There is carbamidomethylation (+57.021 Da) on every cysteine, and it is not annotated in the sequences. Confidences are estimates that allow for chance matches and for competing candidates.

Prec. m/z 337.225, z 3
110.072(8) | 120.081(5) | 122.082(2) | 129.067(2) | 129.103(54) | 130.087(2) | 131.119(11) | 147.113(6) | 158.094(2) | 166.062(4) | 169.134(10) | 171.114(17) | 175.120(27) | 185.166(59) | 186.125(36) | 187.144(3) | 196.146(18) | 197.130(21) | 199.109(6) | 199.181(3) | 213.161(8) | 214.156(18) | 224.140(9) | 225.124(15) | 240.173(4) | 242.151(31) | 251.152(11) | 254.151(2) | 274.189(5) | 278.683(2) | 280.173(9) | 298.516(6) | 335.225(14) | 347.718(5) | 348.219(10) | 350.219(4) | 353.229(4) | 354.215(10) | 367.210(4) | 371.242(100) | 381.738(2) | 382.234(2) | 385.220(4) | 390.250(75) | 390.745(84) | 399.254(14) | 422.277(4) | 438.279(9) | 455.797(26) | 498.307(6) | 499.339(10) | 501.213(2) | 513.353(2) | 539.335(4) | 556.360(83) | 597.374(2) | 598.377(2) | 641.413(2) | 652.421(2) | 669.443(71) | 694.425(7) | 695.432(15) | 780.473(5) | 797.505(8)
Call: VIQLGKPVR
Confidence in the match: 0.99
PTMs: none; Chemical formula: C46H84N14O11; Theoretical neutral mass: 1008.6444 Da; Cleavages seen: 8 of 8; Observed mass: 1008.653 Da; Order not fixed by the main ion series: none
Labelled peaks: 175.120 [y1 +R]; 274.189 [y2 +V]; 371.242 [y3 +P]; 186.125 [y3²⁺]; 499.339 [y4 +K]; 556.360 [y5 +G]; 278.683 [y5²⁺]; 669.443 [y6 +L]; 335.225 [y6²⁺]; 797.505 [y7 +Q]; 399.254 [y7²⁺]; 455.797 [y8²⁺ +I]; 213.161 [b2 +VI]; 158.094 [y1-NH3]; 353.229 [y3-H2O]; 354.215 [y3-NH3]; 539.335 [y5-NH3]; 652.421 [y6-NH3]; 780.473 [y7-NH3]; 390.745 [y7-NH3²⁺]; 185.166 [a2]; 169.134 [internal PV-CO]; 171.114 [internal LG]; 197.130 [internal PV]; 214.156 [internal IQ-CO]; 242.151 [internal IQ]

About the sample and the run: organism=Homo sapiens. The fragmentation method was HCD.